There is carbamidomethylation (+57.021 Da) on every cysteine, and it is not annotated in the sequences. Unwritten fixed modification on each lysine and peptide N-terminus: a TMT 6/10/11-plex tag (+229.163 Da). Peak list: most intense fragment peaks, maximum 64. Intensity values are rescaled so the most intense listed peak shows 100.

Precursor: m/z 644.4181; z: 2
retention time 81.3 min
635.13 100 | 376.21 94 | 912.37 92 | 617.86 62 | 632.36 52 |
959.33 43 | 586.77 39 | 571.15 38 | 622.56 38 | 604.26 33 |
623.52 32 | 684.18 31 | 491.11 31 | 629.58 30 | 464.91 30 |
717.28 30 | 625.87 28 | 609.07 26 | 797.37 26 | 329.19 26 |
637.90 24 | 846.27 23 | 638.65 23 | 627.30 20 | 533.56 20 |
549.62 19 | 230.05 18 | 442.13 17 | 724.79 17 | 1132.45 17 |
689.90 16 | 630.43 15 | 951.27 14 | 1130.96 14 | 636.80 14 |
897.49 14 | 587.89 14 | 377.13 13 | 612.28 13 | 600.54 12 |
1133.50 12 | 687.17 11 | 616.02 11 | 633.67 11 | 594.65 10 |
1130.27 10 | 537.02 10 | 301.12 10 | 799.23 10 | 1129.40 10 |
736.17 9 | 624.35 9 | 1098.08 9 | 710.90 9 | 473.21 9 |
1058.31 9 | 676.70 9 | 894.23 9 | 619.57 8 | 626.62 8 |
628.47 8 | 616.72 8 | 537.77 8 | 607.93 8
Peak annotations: 301.12 (a_1) | 329.19 (b_1) | 376.21 (y_1) | 377.13 (y_1 M+1) | 442.13 (b_2) | 473.21 (y_2-H2O) | 491.11 (y_2) | 571.15 (b_3) | 604.26 (y_3) | 635.13 (precursor-H2O 2+) | 684.18 (b_4) | 717.28 (y_4) | 797.37 (b_5) | 846.27 (y_5) | 912.37 (b_6) | 959.33 (y_6)
Assignment: VLELLDK
Certainty: very high, 99%
Modifications: only the fixed ones; Elemental formula: C54[13C]8H108N10[15N]2O16; Error: +0.1 ppm; Bonds covered: 6 of 6; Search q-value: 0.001

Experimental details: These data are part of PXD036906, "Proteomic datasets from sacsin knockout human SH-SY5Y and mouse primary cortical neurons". The sample originates from Mus musculus. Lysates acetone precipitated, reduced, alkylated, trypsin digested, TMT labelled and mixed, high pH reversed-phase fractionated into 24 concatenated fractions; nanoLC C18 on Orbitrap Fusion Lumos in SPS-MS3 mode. Protease for the digest: trypsin. Fragmentation | CID. Expect fragment mass errors of up to 0.5 m/z.